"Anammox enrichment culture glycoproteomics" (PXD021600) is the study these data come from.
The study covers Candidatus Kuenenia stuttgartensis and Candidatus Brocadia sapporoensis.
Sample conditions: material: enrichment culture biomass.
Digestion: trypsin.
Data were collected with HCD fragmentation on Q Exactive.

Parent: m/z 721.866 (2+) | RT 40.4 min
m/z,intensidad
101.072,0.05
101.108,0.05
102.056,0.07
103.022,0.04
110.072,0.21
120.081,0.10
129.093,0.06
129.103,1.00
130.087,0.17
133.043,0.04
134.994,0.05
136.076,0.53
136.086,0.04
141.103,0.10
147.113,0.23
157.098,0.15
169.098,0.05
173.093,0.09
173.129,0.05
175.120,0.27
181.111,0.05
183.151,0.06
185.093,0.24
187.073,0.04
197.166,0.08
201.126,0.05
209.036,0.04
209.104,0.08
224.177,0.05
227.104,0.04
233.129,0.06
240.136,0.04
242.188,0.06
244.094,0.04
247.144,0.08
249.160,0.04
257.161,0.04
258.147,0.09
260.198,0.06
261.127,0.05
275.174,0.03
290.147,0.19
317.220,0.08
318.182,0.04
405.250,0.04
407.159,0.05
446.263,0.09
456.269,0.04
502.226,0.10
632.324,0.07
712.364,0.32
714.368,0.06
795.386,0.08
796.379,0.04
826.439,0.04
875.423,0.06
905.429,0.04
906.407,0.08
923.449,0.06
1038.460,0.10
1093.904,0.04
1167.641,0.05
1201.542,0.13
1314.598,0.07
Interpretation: KLYDQYGEEGLK
ID confidence: near certain, 99%
Runners-up: none
Chemical formula: C65H99N15O22; Calculated monoisotopic mass: 1441.7089 Da; Explained intensity: 45%; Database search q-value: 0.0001; Observed mass: 1441.717 Da
Annotated peaks:
ion	m/z
y1 +K	147.113
y2 +L	260.198
y3 +G	317.220
y4 +E	446.263
y6 +GE	632.324
y7 +Y	795.386
y8 +Q	923.449
y10 +YD	1201.542
b2 +KL	242.188
b3 +Y	405.250
y1-H2O	129.103
y1-NH3	130.087
y8-H2O	905.429
b2-H2O	224.177
a1	101.108
internal-YDQ	407.159
Imm-Q	101.072
Imm-E	102.056
Imm-Y	136.076